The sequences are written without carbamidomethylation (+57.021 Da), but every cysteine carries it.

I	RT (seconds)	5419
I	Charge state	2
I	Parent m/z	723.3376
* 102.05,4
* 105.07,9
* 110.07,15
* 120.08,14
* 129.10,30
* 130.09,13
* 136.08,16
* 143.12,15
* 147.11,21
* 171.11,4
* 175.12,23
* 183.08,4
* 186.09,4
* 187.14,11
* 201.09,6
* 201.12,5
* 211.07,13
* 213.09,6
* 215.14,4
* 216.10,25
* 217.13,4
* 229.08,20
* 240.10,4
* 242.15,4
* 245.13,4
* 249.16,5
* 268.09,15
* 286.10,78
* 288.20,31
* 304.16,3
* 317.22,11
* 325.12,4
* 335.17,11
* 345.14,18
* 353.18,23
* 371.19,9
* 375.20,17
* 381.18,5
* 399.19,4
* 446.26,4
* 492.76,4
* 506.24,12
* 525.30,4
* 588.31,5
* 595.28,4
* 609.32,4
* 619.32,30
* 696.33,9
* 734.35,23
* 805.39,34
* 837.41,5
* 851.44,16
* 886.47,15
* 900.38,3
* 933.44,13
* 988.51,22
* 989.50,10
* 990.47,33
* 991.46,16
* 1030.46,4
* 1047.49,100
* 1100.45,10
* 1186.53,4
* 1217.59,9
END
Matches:
  (+42.01)-ADGLGGQADLMAER: 80%
Interpreted peaks:
102.05,immonium E
143.12,int GL-CO
171.11,int GL
175.12,y1
186.09,int GQ
201.09,a2
211.07,b2-H2O
229.08,b2
268.09,b3-H2O
286.10,b3
304.16,y2
371.19,a4
375.20,y3
381.18,b4-H2O
399.19,b4
506.24,y4
619.32,y5
734.35,y6
805.39,y7
933.44,y8
990.47,y9
1030.46,y10-NH3
1047.49,y10
1217.59,y12

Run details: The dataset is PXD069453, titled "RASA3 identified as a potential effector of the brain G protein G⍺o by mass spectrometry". In terms of species, the sample is from Mus musculus. Conditions of this sample: material: whole brain lysate immunoprecipitate; treatment: anti-Gαo IP, GDP; dose: 100 µM nucleotide; extract: gel plug in-gel tryptic digest. The digestion used trypsin. The instrument in this experiment was Q Exactive Plus.